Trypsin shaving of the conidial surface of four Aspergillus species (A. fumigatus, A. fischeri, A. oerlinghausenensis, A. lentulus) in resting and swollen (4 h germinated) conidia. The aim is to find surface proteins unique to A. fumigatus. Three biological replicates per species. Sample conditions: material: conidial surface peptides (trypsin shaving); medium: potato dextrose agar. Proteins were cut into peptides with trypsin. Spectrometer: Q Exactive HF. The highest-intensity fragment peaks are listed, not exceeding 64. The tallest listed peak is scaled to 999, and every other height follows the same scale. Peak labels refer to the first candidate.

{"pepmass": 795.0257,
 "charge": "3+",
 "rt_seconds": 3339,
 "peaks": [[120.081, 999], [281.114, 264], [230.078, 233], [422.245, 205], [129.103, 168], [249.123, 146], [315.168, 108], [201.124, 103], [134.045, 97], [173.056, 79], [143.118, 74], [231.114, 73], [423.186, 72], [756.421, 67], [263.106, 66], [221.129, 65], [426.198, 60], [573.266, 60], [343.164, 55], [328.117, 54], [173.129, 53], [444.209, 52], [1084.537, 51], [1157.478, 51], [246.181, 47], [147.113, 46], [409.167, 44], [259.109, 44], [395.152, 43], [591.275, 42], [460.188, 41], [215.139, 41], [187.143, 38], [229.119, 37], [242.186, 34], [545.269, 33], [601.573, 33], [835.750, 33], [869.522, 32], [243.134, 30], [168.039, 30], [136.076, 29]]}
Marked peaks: 120.081: immonium F, 134.045: y(1), 173.056: b(2), 187.143: int(IT-28), 201.124: int(DI-28), 215.139: int(IT), 221.129: int(TF-28), 229.119: int(DI), 230.078: b(3), 231.114: int(TF-18), 242.186: int(IK), 243.134: int(IE), 249.123: int(TF), 263.106: y(2)-18, 281.114: y(2), 315.168: a(4), 343.164: b(4), 426.198: b(5)-18, 444.209: b(5), 573.266: b(6)-18, 591.275: b(6)
Candidate sequences:
1) DGGITFIKGPSGNDGGNSADIEFD [very likely, 90%]
Mass error: -2.5 ppm; Matched intensity: 68%; Bond coverage: 7 of 23; Neutral mass: 2382.055 Da; Cleavage: one end was not made by the enzyme